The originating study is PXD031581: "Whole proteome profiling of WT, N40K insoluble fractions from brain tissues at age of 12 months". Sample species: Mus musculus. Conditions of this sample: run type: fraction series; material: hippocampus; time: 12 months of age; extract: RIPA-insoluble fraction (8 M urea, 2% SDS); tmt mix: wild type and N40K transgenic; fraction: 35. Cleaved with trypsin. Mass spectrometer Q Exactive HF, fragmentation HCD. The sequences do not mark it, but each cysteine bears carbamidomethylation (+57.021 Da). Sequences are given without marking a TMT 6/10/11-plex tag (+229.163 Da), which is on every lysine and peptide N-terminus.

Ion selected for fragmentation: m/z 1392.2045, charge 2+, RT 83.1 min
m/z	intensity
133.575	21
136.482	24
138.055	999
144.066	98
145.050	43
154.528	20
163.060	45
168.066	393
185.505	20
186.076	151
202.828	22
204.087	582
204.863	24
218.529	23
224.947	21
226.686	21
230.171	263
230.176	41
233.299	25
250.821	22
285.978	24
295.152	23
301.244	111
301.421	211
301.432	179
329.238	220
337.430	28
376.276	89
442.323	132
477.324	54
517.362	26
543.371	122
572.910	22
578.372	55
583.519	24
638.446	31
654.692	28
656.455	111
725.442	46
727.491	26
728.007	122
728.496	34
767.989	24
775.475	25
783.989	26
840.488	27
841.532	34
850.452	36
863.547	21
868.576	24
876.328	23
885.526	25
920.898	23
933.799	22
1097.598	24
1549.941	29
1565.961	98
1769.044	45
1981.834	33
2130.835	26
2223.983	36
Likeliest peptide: VLTLAN(HexNAc2Hex5)FTTK as its M+1 isotope
Assignment confidence: probable, 90%
Modified residues: an N-glycan of composition HexNAc2Hex5 on N6
Calculated mass: 2781.3823 Da
Explained intensity: 71%
Source protein: Thy-1 membrane glycoprotein (Thy1, P01831)
Residues whose order the peaks leave open: none
Fragment ions: 138.055 (oxonium HexNAc fragment), 204.087 (oxonium HexNAc), 168.066 (oxonium HexNAc-2H2O), 230.171 (tag ion), 329.238 (b1), 186.076 (oxonium HexNAc-H2O), 442.323 (b2), 543.371 (b3), 301.244 (a1), 656.455 (b4), 1565.961 (Y0), 144.066 (oxonium HexNAc fragment), 376.276 (y1), 578.372 (y3), 477.324 (y2), 725.442 (y4), 1769.044 (Y1), 841.532 (b6), 728.496 (b5 M+1), 638.446 (b4-H2O), 727.491 (b5)